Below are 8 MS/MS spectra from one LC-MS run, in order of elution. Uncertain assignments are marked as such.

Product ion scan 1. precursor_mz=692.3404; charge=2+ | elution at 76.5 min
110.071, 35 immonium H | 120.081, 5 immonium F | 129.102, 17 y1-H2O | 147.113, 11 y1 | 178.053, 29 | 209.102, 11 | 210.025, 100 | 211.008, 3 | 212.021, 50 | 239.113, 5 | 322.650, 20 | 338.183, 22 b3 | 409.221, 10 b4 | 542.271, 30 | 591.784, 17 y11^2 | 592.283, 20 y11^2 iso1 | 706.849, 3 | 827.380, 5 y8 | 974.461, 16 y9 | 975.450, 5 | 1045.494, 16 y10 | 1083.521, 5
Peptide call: SLHAFGQYSASSK picked at isotope +1
Probability correct: 0.90
PTMs: none
Cleavages seen: 5 of 12

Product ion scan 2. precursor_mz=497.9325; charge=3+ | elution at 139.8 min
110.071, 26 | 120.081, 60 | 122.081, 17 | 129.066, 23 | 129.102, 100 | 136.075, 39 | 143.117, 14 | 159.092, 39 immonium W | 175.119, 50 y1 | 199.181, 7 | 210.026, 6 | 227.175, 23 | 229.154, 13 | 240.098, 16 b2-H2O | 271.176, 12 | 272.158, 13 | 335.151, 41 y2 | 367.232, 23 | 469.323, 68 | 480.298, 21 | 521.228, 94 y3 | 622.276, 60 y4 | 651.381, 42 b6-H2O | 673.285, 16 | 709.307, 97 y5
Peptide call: EQLKLGISTWC(+57.02)R picked at isotope +1
Probability correct: 0.90
PTMs: carbamidomethylation on C11
Cleavages seen: 5 of 11

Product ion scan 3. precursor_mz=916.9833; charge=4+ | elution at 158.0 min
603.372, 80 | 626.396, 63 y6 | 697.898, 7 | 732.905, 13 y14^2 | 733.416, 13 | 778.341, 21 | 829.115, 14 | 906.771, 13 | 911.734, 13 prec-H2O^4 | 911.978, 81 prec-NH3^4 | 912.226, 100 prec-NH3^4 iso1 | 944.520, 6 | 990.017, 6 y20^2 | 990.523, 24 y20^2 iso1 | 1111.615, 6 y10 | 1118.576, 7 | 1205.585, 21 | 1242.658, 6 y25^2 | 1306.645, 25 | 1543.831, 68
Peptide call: QALLHSDWVQPGTHITAVGADAPGKQELDPALVAR picked at isotope +3
Probability correct: 0.60

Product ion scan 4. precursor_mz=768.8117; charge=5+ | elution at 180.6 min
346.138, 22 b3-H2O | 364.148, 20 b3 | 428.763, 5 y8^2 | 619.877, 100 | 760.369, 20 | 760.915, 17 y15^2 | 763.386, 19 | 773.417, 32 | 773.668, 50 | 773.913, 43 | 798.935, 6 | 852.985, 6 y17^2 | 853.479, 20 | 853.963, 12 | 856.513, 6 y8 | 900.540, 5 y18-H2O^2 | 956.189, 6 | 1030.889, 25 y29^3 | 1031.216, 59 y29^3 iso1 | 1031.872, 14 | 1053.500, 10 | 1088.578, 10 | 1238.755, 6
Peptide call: FSEVLATPQYDEQKSPVTLALGHDIGGKPVITDLAK picked at isotope +2
Probability correct: 0.60

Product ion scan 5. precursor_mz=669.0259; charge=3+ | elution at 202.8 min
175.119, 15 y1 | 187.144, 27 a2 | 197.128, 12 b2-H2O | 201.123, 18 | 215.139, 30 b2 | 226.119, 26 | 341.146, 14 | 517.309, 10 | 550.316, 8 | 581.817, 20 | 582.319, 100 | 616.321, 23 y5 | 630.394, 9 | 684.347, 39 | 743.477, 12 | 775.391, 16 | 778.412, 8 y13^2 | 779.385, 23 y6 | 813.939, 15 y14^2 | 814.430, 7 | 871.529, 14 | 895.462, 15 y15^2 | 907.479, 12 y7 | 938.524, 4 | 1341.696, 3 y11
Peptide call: LTYATLGTYLKYPWSAR picked at isotope +1
Probability correct: 0.99
PTMs: none
Cleavages seen: 8 of 16

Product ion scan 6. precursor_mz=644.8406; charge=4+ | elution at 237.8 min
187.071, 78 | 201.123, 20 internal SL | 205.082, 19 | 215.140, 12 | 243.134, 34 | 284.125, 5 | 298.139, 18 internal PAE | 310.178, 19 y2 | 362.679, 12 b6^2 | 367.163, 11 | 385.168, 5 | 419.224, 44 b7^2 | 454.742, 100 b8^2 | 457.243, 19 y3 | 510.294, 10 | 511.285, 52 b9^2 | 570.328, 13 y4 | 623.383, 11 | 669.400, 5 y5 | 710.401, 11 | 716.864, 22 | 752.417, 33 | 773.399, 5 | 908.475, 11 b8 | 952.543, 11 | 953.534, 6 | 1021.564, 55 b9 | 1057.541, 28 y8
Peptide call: RIDHMALALPAESLDSWVLFYK picked at isotope +1
Probability correct: 0.90
PTMs: none
Cleavages seen: 9 of 21

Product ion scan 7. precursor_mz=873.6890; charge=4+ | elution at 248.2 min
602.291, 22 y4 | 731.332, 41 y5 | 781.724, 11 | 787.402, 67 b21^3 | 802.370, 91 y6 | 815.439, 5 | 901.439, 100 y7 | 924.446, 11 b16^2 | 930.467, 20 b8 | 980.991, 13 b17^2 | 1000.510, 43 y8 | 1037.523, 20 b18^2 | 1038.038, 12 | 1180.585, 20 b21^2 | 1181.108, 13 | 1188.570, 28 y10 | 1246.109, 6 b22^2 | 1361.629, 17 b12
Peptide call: LM(+15.99)RDEGLVTSNEPFKNLLTQGMVVAETYYR picked at isotope +1
Probability correct: 0.90
PTMs: oxidation on M2
Cleavages seen: 12 of 29

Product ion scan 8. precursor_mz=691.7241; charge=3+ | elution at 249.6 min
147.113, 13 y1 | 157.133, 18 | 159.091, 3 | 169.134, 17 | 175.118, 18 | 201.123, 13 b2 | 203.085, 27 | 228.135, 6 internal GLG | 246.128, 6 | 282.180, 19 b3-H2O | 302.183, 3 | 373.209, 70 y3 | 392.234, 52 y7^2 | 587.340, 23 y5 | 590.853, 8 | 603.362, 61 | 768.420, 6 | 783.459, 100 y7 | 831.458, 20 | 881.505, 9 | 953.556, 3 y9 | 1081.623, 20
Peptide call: LSVIFC(+57.02)DLGLGIPVTLPEK picked at isotope +2
Probability correct: 0.90
PTMs: carbamidomethylation on C6
Cleavages seen: 6 of 18

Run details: The sample comes from Pseudomonas putida KT2440. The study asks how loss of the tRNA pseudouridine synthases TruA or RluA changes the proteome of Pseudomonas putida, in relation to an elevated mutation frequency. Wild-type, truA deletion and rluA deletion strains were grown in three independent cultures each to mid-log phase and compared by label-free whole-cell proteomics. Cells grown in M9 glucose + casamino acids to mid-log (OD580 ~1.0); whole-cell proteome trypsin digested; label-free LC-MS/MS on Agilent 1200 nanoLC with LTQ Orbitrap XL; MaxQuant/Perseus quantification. Recorded for this sample: strain: PaW85 (KT2440 isogenic); material: whole cells; genotype: truA deletion; medium: M9 glucose + casamino acids; time: mid-log phase. Protein digestion was performed with trypsin. Spectra from LTQ Orbitrap XL.